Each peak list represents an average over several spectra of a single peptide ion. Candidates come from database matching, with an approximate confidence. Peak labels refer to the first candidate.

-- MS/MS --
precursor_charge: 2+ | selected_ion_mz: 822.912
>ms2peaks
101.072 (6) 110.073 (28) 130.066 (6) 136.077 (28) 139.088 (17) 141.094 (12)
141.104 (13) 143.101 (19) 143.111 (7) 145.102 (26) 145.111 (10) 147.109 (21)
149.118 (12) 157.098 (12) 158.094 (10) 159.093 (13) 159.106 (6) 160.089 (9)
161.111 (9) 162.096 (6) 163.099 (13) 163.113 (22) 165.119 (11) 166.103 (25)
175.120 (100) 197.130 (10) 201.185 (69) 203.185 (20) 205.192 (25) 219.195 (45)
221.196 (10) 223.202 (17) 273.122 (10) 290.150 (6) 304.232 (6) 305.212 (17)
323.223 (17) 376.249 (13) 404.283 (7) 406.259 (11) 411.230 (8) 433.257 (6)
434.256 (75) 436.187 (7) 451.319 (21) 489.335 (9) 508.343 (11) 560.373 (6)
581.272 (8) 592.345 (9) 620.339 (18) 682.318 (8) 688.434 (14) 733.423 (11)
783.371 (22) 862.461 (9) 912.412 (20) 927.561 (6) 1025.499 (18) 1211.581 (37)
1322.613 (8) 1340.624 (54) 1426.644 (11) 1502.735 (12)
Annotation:
mz,ion
136.077,imm Y
158.094,y1-NH3
159.093,imm W
175.120,y1
273.122,y2-NH3
290.150,y2
305.212,tag ion
406.259,a1
434.256,b1
436.187,y3-NH3
581.272,y5
592.345,a2
620.339,b2
682.318,y6
733.423,b3
783.371,y7
862.461,b4
912.412,y8
1025.499,y9
1211.581,y10
Assignment: (+304.21)-EWLETTGAYDR, very high, 99%
Modified residues: an iTRAQ 8-plex tag on the N-terminus
Molecular formula: C66[13C]7H109N18[15N]O24
Theoretical neutral mass: 1643.8098 Da
Intensity explained: 39%
Bonds covered: 8 of 10
Protein: Uncharacterized protein YqjK (yqjK, Q47710)
Position in protein: 31-41
Order not fixed by the main ion series: G7-Y9

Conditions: The biological material was derived from Escherichia coli. The data were collected using HCD fragmentation.